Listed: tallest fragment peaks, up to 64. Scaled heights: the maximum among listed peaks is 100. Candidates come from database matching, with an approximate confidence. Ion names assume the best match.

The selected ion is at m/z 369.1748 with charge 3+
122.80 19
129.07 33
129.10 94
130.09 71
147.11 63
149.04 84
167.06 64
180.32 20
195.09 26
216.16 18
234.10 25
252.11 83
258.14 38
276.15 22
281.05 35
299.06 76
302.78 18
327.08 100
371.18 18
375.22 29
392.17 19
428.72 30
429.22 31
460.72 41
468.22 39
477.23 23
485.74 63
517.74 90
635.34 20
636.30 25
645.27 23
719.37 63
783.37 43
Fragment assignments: {"147.11": "y1", "276.15": "y2", "375.22": "y3", "636.30": "y5", "783.37": "y6", "460.72": "y7²⁺", "517.74": "y9²⁺", "129.07": "b2", "129.10": "y1-H2O", "130.09": "y1-NH3", "258.14": "y2-H2O", "719.37": "y6-CH4SO", "428.72": "y7-CH4SO²⁺", "485.74": "y9-CH4SO²⁺", "252.11": "internal GGH", "429.22": "y7-CH4SO²⁺ isotope"}
Peptide: AGGHFNM[Oxidation]VEK
Posterior probability: 99%
Modifications: oxidation on M7 | Calculated mass: 1104.5022 Da | Precursor error: +0.3 ppm | Explained intensity: 57% | Precursor neutral mass: 1104.503 Da | Order taken from the database: N6-M7

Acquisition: Recorded for this sample: organism: Escherichia phage; strain: phi315; material: CsCl-purified phage particles; shiga toxin gene: absent. Digestion: trypsin. Tandem mass spectra were obtained on Orbitrap Fusion Lumos by means of HCD fragmentation.